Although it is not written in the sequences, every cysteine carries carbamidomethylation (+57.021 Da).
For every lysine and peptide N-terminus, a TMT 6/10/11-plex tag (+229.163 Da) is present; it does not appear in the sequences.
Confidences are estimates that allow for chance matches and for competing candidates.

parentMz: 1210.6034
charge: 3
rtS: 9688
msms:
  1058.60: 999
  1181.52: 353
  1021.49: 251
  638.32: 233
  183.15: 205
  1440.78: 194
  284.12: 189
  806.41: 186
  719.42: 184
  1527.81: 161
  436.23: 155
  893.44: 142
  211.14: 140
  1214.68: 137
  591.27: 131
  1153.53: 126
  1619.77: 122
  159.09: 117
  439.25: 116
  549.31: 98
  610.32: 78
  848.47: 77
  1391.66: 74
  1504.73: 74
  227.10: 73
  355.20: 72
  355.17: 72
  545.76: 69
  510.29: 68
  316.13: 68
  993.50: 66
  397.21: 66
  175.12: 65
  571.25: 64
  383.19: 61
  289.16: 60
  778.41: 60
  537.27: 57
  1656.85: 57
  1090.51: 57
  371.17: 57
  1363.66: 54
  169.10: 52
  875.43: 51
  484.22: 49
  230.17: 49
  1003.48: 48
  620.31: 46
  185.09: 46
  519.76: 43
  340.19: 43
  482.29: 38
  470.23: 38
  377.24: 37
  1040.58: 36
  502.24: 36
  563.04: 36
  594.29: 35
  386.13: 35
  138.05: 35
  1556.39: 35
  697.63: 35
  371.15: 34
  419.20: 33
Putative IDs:
1) FCTPASQCPIIDPAWESPEGVPIEGIIFGGR - very high, 99%
Elemental formula: C161[13C]4H250N39[15N]O48S2 | Explained intensity: 88% | Backbone bonds with an ion: 20 of 30 | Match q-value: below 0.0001 | Precursor neutral mass: 3628.788 Da
Fragment annotation: 1058.60 (y10); 1181.52 (b8); 1021.49 (b7); 638.32 (b3); 183.15 (internal-PI-28); 1440.78 (y14); 284.12 (internal-DPA); 806.41 (b5); 719.42 (y7); 1527.81 (y15); 436.23 (y4); 893.44 (b6); 211.14 (internal-PI); 1214.68 (y12); 1153.53 (a8); 1619.77 (b12); 159.09 (imm. W); 439.25 (internal-PIID); 549.31 (y5); 610.32 (a3); 848.47 (y8); 1391.66 (b10); 227.10 (internal-PE); 355.17 (internal-PAW); 510.29 (internal-PIEGI); 316.13 (internal-WE); 993.50 (a7); 397.21 (internal-IDPA); 175.12 (y1); 571.25 (internal-PAWES); 383.19 (internal-PEGV); 289.16 (y3); 778.41 (a5); 537.27 (b2); 1656.85 (y16); 371.17 (internal-CPI); 1363.66 (a10); 169.10 (internal-PA); 875.43 (b6-18); 484.22 (internal-PAWE); 230.17 (tag ion); 1003.48 (b7-18); 620.31 (b3-18); 185.09 (internal-SP); 340.19 (internal-PIE); 377.24 (b1); 1040.58 (y10-18); 419.20 (y4-17)

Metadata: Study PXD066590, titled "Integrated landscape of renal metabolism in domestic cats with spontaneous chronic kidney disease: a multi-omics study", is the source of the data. In terms of species, the sample is from Felis catus. The sample: material: kidney cortex. The protease here was trypsin. Instrument for these spectra: Orbitrap Fusion Lumos.